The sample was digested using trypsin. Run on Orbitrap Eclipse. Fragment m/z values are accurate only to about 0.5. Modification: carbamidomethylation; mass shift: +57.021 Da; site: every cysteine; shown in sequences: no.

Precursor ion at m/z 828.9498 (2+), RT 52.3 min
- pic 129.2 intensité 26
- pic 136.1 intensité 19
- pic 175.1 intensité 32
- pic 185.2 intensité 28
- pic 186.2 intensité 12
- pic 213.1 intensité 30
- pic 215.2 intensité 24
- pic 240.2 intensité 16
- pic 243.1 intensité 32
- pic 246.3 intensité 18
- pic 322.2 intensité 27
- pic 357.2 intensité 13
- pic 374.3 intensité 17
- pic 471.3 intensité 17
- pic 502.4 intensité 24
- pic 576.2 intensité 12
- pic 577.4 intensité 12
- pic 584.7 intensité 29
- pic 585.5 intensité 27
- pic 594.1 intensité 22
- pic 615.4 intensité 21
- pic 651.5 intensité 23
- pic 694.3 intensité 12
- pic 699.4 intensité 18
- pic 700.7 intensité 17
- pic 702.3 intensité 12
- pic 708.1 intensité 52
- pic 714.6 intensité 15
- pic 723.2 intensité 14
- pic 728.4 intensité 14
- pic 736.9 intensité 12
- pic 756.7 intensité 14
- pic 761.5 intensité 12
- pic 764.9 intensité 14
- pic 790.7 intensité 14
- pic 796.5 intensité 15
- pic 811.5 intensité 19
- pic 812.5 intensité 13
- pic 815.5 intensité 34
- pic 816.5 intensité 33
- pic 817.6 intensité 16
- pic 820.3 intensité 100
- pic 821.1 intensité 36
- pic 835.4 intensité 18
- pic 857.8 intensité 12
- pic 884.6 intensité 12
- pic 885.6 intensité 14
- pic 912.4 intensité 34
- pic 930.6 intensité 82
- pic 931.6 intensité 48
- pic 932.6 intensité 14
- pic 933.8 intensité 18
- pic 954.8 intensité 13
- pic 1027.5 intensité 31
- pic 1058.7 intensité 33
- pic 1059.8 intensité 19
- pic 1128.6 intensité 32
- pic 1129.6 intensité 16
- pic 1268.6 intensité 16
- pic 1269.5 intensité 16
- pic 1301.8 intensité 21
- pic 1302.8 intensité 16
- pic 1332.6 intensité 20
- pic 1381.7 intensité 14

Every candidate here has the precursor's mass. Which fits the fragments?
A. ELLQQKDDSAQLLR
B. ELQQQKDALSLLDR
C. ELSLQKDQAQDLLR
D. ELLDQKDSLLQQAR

Answer D: ELLDQKDSLLQQAR. Matched ions (b and y): 7 for A, 5 for B, 6 for C and 16 for D.

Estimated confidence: 0.99
Assigned peaks:
- y1, 175.1
- y2, 246.3
- y3, 374.3
- y4, 502.4
- y5, 615.4
- y6, 728.4
- y7, 815.5
- y8, 930.6
- y9, 1058.7
- y10(2+), 594.1
- y11, 1301.8
- y11(2+), 651.5
- y12(2+), 708.1
- b2, 243.1
- b4, 471.3
- y3-17, 357.2
- a2, 215.2
- a6, 699.4
- parent-18(2+), 820.3
- y8 13C, 931.6
- y9 13C, 1059.8
- y11 13C, 1302.8